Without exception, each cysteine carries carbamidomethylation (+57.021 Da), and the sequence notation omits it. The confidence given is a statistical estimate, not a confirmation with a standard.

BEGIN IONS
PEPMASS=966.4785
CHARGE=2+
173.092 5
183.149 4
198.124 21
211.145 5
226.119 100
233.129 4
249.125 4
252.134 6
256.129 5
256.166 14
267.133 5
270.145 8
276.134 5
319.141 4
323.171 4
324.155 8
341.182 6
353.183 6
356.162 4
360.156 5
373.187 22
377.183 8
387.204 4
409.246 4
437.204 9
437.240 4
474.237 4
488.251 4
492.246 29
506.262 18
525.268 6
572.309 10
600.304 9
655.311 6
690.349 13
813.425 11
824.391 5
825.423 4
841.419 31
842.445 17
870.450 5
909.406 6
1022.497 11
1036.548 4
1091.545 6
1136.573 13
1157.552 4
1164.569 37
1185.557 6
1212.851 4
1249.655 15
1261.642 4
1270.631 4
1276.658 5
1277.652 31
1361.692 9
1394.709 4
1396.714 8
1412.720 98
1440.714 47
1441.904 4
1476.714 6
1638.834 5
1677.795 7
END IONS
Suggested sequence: AAIAEDNRPPELYPQFT
Confidence: 99%
Competing matches: nothing close
Modifications: none
Mass error: -0.0 ppm
Intensity explained: 54%
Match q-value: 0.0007
Source protein: Protein transport protein SEC23 (sec-23, Q9U2Z1)
Location: 103-119
Taxon: Caenorhabditis elegans
Precursor neutral mass: 1930.942 Da
What each peak is:
- a_13, 1412.720
- b_13, 1440.714
- b_11, 1164.569
- b_12, 1277.652
- b_8, 841.419
- y_4, 492.246
- internal PQF, 373.187
- a_12, 1249.655
- b_3, 256.166
- a_11, 1136.573
- a_8, 813.425
- internal PPELY, 600.304
- y_11, 1361.692
- internal PPE, 324.155
- y_3-H2O, 377.183
- y_5, 655.311
- y_12, 1476.714
- y_9, 1091.545
- y_2, 267.133
- b_8-NH3, 824.391
- internal PPEL, 437.240
- y_4-H2O, 474.237
- y_2-H2O, 249.125

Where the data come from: Biological source: Caenorhabditis elegans. Sample details: strain: syp-4::ha(ie29); gfp::cosa-1(meIs8); genotype: HA-tagged SYP-4, GFP-tagged COSA-1; material: meiotic nuclei from germline; time: young adult (48 hours after L1); medium: peptone-enriched nematode growth medium with E. coli OP50; treatment: bait: anti-HA antibody (SYP-4::HA); extract: anti-HA immunoprecipitation, in-gel digestion. Digested with chymotrypsin.